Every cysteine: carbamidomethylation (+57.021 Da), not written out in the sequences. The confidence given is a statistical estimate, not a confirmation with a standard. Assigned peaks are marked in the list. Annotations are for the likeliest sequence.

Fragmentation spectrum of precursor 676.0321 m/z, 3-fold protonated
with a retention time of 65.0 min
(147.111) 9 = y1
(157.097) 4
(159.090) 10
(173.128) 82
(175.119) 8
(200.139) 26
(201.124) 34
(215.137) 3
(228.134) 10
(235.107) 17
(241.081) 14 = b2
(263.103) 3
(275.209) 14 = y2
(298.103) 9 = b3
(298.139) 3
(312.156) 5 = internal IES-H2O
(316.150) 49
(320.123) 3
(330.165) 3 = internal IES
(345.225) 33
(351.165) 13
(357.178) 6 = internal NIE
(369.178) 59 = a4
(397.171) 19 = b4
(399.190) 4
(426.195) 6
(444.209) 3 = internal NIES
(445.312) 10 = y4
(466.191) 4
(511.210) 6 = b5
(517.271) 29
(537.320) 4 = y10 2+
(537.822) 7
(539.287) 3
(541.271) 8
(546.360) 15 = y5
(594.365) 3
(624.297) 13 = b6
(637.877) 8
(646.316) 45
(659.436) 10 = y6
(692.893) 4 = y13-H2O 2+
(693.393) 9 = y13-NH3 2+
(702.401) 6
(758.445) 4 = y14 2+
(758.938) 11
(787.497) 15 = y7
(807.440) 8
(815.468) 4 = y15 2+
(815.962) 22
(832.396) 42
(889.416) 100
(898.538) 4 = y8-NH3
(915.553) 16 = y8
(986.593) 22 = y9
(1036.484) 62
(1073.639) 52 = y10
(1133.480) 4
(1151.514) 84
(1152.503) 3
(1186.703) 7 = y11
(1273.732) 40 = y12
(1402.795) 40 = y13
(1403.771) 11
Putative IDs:
1) (pyro)-QEGVNIESLSAQQLTAVKK (prob. 0.99)
Molecular formula: C87H148N24O31 | Monoisotopic mass: 2025.0742 Da | Error: +0.1 ppm | Bonds covered: 16 of 18 | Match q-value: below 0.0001 | Protein match: Prefoldin subunit 5 (SMACR_00487, A0A8S9A386) | Location: 5-23 | Precursor neutral mass: 2025.074 Da
Likely also present: SLDFGWEGDGLR/2 at m/z 676.32, with y1 175.119, b2 201.124, b3 316.150, y3 345.225, y5 517.271, y6 646.316, y7 832.396, y8 889.416, y9 1036.484, y10 1151.514

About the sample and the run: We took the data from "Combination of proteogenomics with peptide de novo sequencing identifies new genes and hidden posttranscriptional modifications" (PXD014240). Organism of origin: Sordaria macrospora. Enzyme: trypsin.